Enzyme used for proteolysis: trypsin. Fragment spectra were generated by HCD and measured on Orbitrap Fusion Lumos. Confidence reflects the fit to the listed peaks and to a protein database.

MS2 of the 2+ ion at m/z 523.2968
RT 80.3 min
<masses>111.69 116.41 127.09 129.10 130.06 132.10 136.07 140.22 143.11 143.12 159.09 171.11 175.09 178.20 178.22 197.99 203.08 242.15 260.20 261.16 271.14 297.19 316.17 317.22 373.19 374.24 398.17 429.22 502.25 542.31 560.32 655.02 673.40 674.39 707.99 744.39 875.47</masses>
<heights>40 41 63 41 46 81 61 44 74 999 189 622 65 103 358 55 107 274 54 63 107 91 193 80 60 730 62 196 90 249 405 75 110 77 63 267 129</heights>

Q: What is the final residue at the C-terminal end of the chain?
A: Leucine or isoleucine, symbol L/I.

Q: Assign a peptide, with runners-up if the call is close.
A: AVAMLWK[GG]L
Estimated confidence: almost certain, 99%

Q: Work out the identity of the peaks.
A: 143.12: a2+; 374.24: y2+; 171.11: b2+; 560.32: y3+; 242.15: b3+; 542.31: y3-H2O+; 429.22: internal-WK[GG]; 316.17: internal-AML; 159.09: imm W; 875.47: y6+; 673.40: y4+; 203.08: internal-AM; 502.25: internal-AMLW; 132.10: y1+; 175.09: internal-AM-CO; 373.19: b4+